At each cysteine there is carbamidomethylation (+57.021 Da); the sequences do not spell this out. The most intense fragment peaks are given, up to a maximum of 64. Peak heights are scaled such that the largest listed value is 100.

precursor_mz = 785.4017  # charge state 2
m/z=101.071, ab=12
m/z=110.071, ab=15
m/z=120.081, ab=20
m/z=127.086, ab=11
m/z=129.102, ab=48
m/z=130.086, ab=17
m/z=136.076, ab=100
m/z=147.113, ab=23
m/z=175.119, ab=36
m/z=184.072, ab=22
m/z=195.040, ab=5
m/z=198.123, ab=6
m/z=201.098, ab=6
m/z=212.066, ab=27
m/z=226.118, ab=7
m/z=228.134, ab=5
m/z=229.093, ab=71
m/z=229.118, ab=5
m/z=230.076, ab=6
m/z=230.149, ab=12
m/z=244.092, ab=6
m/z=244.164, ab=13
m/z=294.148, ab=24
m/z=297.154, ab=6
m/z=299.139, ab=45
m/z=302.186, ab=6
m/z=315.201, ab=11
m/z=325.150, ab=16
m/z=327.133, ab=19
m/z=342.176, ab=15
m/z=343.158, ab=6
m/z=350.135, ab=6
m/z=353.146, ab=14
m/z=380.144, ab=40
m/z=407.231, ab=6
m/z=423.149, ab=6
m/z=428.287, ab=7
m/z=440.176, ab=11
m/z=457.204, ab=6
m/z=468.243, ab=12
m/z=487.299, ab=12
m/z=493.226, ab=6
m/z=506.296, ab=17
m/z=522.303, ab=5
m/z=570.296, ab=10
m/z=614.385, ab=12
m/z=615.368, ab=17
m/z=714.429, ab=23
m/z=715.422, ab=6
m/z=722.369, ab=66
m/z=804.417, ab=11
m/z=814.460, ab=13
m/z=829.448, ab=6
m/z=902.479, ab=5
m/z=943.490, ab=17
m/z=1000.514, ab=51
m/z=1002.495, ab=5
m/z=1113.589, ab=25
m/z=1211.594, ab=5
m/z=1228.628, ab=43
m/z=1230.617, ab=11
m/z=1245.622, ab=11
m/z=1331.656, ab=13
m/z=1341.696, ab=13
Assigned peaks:
- y1, 175.119
- y4, 487.299
- y5, 615.368
- y6, 714.429
- y7, 829.448
- y8, 943.490
- y9, 1000.514
- y10, 1113.589
- y11, 1228.628
- y12, 1341.696
- b2, 229.093
- b3, 342.176
- b4, 457.204
- b5, 570.296
- y11-NH3, 1211.594
- b2-NH3, 212.066
- b3-NH3, 325.150
- b4-NH3, 440.176
- a2, 201.098
- Imm-Q, 101.071
Best candidate: NNIDLGNDVQALQR (near certain)
Mods: none
Elemental formula: C64H108N22O24
Calculated mass: 1568.7907 Da
Precursor error: -1.2 ppm
Intensity explained: 37%
Bonds covered: 10 of 13
Source protein: Chaperone protein dnaK (dnaK, A0T0H7)
Precursor neutral mass: 1568.789 Da

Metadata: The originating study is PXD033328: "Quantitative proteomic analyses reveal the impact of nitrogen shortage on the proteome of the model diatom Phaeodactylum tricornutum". Species sampled: Phaeodactylum tricornutum. The study provides a reference proteome of the model diatom Phaeodactylum tricornutum under nitrogen shortage. Cells were grown for 7 days in triplicate flasks in nitrogen-rich (10N10P) or nitrate-free (00N10P) artificial seawater medium, and proteomes were compared by label-free quantitative proteomics. Enzyme: trypsin. Instrument and fragmentation method: Q Exactive HF, HCD.